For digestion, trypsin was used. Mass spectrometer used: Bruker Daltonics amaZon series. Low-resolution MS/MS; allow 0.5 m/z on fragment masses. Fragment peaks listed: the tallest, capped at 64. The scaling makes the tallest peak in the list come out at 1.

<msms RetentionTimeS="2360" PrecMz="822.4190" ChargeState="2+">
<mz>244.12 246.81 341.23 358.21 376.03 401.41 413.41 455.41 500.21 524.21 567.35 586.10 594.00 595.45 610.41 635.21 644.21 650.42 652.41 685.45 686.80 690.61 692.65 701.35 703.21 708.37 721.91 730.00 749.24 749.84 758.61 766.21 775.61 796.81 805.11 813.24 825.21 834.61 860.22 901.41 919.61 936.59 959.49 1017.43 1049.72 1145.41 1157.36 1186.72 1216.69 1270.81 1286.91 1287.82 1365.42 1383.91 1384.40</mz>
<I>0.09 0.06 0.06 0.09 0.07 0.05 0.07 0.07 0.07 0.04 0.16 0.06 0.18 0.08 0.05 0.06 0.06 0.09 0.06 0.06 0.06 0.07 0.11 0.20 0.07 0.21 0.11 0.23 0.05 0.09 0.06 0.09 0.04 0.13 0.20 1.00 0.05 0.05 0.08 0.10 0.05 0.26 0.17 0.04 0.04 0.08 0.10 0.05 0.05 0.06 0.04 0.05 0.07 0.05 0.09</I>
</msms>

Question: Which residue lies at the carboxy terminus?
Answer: Lysine, symbol K.

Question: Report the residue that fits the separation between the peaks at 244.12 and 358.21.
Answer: Delta = 114.09; match: asparagine (N) (residue mass 114.04).

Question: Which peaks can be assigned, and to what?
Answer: {"244.12": "y2", "341.23": "y3-NH3", "358.21": "y3", "500.21": "y5", "567.35": "a5", "594.00": "y12^2", "595.45": "b5", "610.41": "y7-H2O", "650.42": "y13^2", "685.45": "y8", "708.37": "b6", "749.84": "b15^2", "766.21": "y15^2", "813.24": "parent-H2O^2", "936.59": "y10", "959.49": "b8", "1186.72": "y12"}

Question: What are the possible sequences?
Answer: LAC(cam)LHLNHGGAAANPK (prob. 99%)

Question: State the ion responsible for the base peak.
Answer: The ion observed at m/z 813.24 is parent-H2O^2. It represents the whole peptide after loss of water.

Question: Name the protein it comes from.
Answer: NADH:flavin oxidoreductase family protein (dnm_035140, A0A975GN75), residues 96 to 111.

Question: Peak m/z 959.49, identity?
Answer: It is b8 at m/z 959.49: the first 8 residues (LACLHLNH), charge 1+.

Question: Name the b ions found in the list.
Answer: b5, b6, b8 and b15.